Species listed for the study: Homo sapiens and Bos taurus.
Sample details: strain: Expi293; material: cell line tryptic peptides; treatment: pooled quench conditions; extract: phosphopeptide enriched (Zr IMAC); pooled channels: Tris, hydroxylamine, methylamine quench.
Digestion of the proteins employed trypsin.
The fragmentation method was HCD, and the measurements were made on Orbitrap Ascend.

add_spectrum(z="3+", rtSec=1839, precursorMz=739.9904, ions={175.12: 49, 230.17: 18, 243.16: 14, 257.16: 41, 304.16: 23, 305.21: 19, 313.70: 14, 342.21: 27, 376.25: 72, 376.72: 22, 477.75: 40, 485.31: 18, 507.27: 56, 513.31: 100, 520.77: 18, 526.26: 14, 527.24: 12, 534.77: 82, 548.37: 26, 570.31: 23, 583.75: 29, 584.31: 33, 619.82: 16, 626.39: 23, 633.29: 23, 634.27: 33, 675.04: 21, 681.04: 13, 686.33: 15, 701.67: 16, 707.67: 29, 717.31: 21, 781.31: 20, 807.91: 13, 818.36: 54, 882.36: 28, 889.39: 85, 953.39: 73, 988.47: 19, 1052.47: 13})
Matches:
1. (tmtpro)-AHLGS(ph)SDNVATM(ox)SNEER (prob. 85%)
2. (tmtpro)-AHLGSS(ph)DNVATM(ox)SNEER (prob. 15%)
These differ only in where the modification sits.
Precursor mass error: -9.0 ppm
Matched intensity: 77%
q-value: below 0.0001
Protein: Soluble lamin-associated protein of 75 kDa (FAM169A, Q9Y6X4)
Organism: Homo sapiens
Order not fixed by the main ion series: S5-D7, S13-E15
Fragment matches (first sequence): 175.12 y1, 257.16 b2²⁺, 304.16 y2, 305.21 intact tag, 313.70 b3²⁺, 342.21 b4²⁺, 376.25 b1, 376.72 b5-H3PO4²⁺, 477.75 b7-H3PO4²⁺, 485.31 a2, 513.31 b2, 534.77 b8-H3PO4²⁺, 583.75 b8²⁺, 584.31 b9-H3PO4²⁺, 619.82 b10-H3PO4²⁺, 626.39 b3, 633.29 b9²⁺, 634.27 y5, 717.31 y6-CH4SO, 781.31 y6, 818.36 y7-CH4SO, 882.36 y7, 889.39 y8-CH4SO, 953.39 y8, 988.47 y9-CH4SO, 1052.47 b7